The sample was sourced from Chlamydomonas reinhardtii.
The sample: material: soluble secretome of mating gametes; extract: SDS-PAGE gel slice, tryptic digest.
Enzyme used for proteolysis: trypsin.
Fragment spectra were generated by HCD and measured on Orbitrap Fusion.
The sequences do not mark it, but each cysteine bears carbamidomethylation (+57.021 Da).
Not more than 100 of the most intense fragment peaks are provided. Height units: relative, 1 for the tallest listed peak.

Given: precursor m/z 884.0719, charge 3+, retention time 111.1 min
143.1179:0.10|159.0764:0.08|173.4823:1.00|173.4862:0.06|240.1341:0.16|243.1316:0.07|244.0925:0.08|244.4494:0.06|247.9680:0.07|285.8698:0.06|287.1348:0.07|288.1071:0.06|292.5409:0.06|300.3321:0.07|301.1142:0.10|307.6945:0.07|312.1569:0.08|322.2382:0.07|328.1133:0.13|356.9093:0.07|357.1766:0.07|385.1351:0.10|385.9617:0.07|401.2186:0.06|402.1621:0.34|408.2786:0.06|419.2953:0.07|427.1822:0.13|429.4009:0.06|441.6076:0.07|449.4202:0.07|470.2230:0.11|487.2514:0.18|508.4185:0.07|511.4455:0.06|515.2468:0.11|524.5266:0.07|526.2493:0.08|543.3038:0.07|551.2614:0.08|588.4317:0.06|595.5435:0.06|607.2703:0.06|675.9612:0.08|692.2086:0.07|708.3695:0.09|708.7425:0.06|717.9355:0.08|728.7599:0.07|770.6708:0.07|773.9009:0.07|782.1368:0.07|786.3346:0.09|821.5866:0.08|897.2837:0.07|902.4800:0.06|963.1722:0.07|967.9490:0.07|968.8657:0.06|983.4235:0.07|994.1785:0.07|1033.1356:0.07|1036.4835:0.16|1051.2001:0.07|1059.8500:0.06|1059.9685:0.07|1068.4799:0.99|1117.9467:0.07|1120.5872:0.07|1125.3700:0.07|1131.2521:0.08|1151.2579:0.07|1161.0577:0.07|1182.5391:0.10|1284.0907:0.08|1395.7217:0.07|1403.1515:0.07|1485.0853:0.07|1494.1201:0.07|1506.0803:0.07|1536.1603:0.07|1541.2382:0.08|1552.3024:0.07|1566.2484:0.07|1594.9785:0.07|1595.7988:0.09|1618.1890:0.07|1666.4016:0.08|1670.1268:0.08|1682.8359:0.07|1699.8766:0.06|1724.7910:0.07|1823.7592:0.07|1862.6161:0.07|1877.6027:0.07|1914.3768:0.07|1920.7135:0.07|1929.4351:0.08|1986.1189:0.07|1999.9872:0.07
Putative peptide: TGQDIPDDVVM(ox)EICQHSNFLGMK
Match probability: 0.30
Runners-up: TGQDIPDDVVMEICQHSNFLGM(ox)K (0.25)
Assignments (top candidate): 159.0764 = b2, 287.1348 = b3, 385.1351 = b4-NH3, 402.1621 = b4, 487.2514 = a5, 515.2468 = b5, 1036.4835 = y18-CH4SO(2+), 1059.9685 = y18-NH3(2+), 1068.4799 = y18(2+), 1182.5391 = y20(2+)